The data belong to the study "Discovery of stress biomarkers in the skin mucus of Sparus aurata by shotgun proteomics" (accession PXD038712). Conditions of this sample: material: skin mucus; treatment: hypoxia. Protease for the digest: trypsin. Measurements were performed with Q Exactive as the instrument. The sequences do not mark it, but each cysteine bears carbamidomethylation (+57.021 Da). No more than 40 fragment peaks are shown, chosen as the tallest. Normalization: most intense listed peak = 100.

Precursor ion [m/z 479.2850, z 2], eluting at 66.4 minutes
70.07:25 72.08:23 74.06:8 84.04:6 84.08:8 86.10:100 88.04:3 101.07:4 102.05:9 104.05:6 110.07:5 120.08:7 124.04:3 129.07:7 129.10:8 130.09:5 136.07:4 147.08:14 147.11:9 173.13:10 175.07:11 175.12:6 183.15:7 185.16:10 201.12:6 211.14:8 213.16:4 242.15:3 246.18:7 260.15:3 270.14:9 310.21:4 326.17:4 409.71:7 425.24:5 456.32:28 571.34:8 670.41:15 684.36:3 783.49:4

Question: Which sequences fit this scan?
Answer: SSIVDPLVK
Reliability: almost certain

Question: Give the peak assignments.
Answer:
imm(P)	70.07
imm(V)	72.08
imm(K-NH3)	84.08
imm(L/I)	86.10
imm(D)	88.04
y1-H2O	129.10
y1-NH3	130.09
a2	147.08
y1	147.11
SI-CO internal	173.13
b2	175.07
PL-CO internal	183.15
IV-CO internal	185.16
SI internal	201.12
PL internal	211.14
IV internal	213.16
y2	246.18
b3-H2O	270.14
PLV internal	310.21
DPL internal	326.17
IVDP internal	425.24
y4	456.32
y5	571.34
y6	670.41
y7	783.49

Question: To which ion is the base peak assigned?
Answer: Peak at m/z 86.10, assigned imm(L/I): the immonium ion of leucine or isoleucine.

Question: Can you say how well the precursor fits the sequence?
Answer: Theoretical m/z 479.2844; mass error +1.3 ppm.